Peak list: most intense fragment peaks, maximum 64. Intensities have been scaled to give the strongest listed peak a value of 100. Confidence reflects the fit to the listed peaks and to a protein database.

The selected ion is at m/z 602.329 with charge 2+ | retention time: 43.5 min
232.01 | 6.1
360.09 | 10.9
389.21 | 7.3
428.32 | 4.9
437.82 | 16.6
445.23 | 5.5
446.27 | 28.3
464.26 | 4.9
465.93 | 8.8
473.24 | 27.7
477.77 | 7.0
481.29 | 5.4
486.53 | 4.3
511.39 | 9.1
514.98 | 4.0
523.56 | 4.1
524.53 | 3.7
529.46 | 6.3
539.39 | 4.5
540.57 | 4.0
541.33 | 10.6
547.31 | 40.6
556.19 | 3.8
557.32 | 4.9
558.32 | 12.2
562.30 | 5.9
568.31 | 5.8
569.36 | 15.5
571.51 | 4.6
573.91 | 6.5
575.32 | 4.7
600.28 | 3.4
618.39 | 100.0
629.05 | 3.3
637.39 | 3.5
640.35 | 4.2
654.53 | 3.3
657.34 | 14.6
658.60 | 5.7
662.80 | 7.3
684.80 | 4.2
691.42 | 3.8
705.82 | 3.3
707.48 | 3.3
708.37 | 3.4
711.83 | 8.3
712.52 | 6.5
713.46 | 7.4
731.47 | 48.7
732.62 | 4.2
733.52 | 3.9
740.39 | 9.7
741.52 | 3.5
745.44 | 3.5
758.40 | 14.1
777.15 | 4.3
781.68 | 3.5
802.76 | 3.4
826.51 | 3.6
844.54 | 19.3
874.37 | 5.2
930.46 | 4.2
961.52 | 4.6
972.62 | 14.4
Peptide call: GC(pam)QLIATGTLR [90%]
PTMs: propionamide on C2; Matched intensity: 65%; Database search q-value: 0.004; Observed mass: 1202.643 Da
Assignments:
| m/z | ion |
|---|---|
| 232.01 | b2 |
| 360.09 | b3 |
| 389.21 | y3 |
| 428.32 | y4-H2O |
| 445.23 | a4 |
| 446.27 | y4 |
| 473.24 | b4 |
| 547.31 | y5 |
| 558.32 | a5 |
| 568.31 | b5-H2O |
| 569.36 | b5-NH3 |
| 600.28 | y6-H2O |
| 618.39 | y6 |
| 640.35 | b6-NH3 |
| 657.34 | b6 |
| 713.46 | y7-H2O |
| 731.47 | y7 |
| 732.62 | y7 isotope |
| 740.39 | b7-H2O |
| 758.40 | b7 |
| 826.51 | y8-H2O |
| 844.54 | y8 |
| 972.62 | y9 |

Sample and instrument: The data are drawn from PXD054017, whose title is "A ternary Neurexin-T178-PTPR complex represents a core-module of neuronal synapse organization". The study's record names Mus musculus and Rattus norvegicus. The sample: material: brain membrane fraction; treatment: affinity purification with anti-XKR6; method: Orbitrap Elite, CID top10. Protease for the digest: trypsin. Fragment tolerance: 0.5 m/z.